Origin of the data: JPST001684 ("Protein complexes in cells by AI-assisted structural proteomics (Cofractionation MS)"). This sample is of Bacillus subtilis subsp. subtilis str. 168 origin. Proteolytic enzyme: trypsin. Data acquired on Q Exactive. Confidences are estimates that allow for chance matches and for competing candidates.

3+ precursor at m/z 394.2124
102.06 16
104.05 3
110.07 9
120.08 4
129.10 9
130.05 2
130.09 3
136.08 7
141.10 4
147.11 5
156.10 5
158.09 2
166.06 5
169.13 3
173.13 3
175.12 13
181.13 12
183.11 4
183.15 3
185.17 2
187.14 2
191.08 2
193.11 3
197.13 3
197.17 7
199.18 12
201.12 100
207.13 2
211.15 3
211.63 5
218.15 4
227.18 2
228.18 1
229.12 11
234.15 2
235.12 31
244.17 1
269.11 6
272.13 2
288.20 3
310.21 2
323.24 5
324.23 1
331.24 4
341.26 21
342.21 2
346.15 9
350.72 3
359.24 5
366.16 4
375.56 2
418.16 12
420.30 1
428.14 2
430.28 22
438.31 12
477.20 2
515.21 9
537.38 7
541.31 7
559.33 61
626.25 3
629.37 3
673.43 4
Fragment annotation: [(418.16, "y3"), (515.21, "y4"), (341.26, "b3"), (438.31, "b4"), (537.38, "b5"), (626.25, "y5-H2O"), (211.15, "b2-NH3"), (323.24, "b3-H2O"), (324.23, "b3-NH3"), (420.30, "b4-H2O"), (102.06, "immonium E"), (104.05, "immonium M"), (110.07, "immonium H")]
First choice: KVLPVEPHMM
Probability: 0.99
Other candidates: none
Modified residues: none
Chemical formula: C53H89N13O13S2
Calculated mass: 1179.6144 Da
Share of listed intensity explained: 20%
Backbone bonds with an ion: 5 of 9
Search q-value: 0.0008
Protein match: Probable ATP-dependent helicase YpvA (ypvA, P50831)
Protein positions: 632-641
Organism: Bacillus subtilis
Measured neutral mass: 1179.615 Da